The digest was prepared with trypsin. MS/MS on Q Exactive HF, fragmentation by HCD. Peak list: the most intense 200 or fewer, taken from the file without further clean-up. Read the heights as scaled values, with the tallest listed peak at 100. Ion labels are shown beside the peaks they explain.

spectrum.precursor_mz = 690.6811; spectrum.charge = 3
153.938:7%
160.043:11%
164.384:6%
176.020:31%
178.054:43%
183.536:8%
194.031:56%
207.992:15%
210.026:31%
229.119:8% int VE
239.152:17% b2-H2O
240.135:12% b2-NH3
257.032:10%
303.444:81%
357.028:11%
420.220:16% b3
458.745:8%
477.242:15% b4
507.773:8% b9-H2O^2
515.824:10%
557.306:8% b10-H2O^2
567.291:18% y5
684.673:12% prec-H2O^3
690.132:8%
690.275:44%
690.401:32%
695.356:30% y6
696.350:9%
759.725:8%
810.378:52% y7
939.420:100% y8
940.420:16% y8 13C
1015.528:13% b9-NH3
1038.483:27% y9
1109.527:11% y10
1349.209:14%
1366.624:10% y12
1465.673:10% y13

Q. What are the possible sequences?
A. QKYGKVEQAVEDQFTSGR (0.99)

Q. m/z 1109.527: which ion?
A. It is y10 at m/z 1109.527: the last 10 residues (AVEDQFTSGR), charge 1+.

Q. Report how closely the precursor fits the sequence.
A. The expected m/z is 690.6799, making the error +1.8 ppm.

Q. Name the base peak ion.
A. Assignment for m/z 939.420: y8, i.e. the last 8 residues (EDQFTSGR), charge 1+.

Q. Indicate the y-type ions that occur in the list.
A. y5, y6, y7, y8, y9, y10, y12 and y13.